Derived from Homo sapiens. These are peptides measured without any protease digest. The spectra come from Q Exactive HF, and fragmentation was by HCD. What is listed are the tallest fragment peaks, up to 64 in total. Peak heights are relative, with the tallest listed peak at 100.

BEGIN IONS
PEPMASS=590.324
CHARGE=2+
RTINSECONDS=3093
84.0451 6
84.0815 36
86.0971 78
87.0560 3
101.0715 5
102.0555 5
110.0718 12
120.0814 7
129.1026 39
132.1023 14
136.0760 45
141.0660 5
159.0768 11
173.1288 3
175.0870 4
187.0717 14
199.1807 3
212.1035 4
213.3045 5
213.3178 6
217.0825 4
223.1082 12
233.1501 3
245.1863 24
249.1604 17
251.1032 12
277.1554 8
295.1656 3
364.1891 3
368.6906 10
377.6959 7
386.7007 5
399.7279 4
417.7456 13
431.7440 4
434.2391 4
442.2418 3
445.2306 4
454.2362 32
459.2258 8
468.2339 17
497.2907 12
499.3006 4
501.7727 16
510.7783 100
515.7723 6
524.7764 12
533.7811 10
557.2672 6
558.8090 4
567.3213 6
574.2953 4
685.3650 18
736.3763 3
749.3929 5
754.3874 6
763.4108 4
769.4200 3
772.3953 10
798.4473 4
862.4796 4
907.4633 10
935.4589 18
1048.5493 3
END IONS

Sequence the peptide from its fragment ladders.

The precursor's neutral mass is 1178.633 Da, given m/z 590.324 and charge 2+.

Here is the b series, read from the N-terminus and starting from a proton (1.007):
b ion 187.0717: +186.0644 = possibly W, or A + D, or E + G (order not shown)
b ion 442.2418: +255.1701 = possibly R + V (order not shown)
b ion 557.2672: +115.0254 = D
b ion 685.3650: +128.0978 = K
b ion 772.3953: +87.0303 = S
b ion 935.4589: +163.0636 = Y
b ion 1048.5493: +113.0904 = L/I
Gap from the last b ion to MH+ - H2O: 113.08 = L/I

From these steps alone: <gap 186.0644><gap 255.1701>DKSYLL. Read L as L or I.

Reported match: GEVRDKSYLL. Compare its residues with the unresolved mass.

- GE: calculated 186.064, observed 186.0644
- VR: calculated 255.170, observed 255.1701
The whole peptide comes to 1178.630 Da, against 1178.633 measured.

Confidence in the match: confident, 99%
Ions assigned: 84.0451 is imm. E-H2O, 84.0815 is imm. K-NH3, 86.0971 is imm. L/I, 102.0555 is imm. E, 132.1023 is y1, 136.0760 is imm. Y, 159.0768 is a2, 187.0717 is b2, 223.1082 is internal SY-CO, 245.1863 is y2, 249.1604 is internal YL-CO, 251.1032 is internal SY, 277.1554 is internal YL, 364.1891 is internal SYL, 377.6959 is b7-H2O^2, 386.7007 is b7^2, 442.2418 is b4, 459.2258 is b8-H2O^2, 468.2339 is b8^2, 497.2907 is y8^2, 499.3006 is internal VRDK, 515.7723 is b9-H2O^2, 524.7764 is b9^2, 557.2672 is b5, 685.3650 is b6, 754.3874 is b7-H2O, 772.3953 is b7, 907.4633 is a8, 935.4589 is b8, 1048.5493 is b9